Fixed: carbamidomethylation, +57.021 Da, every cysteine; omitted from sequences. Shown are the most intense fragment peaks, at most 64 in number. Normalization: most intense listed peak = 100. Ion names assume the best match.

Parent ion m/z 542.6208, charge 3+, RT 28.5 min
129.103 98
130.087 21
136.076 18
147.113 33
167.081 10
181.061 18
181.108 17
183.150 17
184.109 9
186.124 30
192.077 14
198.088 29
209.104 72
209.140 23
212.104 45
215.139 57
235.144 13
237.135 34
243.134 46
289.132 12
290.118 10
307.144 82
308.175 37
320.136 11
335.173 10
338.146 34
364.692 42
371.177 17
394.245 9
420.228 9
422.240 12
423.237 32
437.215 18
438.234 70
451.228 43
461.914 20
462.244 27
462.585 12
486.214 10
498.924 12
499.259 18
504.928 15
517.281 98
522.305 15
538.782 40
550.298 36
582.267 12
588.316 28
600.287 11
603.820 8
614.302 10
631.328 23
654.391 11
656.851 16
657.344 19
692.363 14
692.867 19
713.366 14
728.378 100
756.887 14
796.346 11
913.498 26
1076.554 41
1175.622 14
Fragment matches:
* 147.113 = y(1)
* 307.144 = y(2)
* 420.228 = y(3)
* 517.281 = y(4)
* 631.328 = y(5)
* 728.378 = y(6)
* 364.692 = y(6)^2
* 913.498 = y(8)
* 1076.554 = y(9)
* 538.782 = y(9)^2
* 1175.622 = y(10)
* 588.316 = y(10)^2
* 656.851 = y(11)^2
* 438.234 = y(11)^3
* 692.363 = y(12)^2
* 461.914 = y(12)^3
* 756.887 = y(13)^2
* 504.928 = y(13)^3
* 243.134 = b(2)
* 451.228 = b(4)
* 550.298 = b(5)
* 713.366 = b(6)
* 603.820 = b(11)^2
* 129.103 = y(1)-18
* 130.087 = y(1)-17
* 289.132 = y(2)-18
* 290.118 = y(2)-17
* 614.302 = y(5)-17
* 215.139 = a(2)
* 423.237 = a(4)
* 522.305 = a(5)
* 181.108 = int(AH-28)
* 184.109 = int(PN-28)
* 186.124 = int(GK)
* 209.104 = int(AH)
* 209.140 = int(HV-28)
* 212.104 = int(PN)
* 237.135 = int(HV)
* 308.175 = int(AHV)
* 320.136 = int(EAH-18)
* 338.146 = int(EAH)
* 371.177 = int(PIC)
* 422.240 = int(PNPI)
* 437.215 = int(EAHV)
* 136.076 = imm. Y
* 462.244 = y(12)^3+i
* 692.867 = y(12)^2+i
Plausible peptides:
1. IEAHVYGKPNPICK (99%)
Calculated monoisotopic mass: 1624.8395 Da
Precursor error: +0.6 ppm
Cleavages seen: 12 of 13
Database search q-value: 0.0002
Observed mass: 1624.841 Da

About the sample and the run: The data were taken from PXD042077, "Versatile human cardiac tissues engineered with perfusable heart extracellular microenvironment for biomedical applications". Biological source: Sus scrofa domesticus. The sample: material: decellularized heart extracellular matrix hydrogel. Cleavage enzyme: trypsin. Fragmentation was carried out by HCD, with Q Exactive HF as the instrument.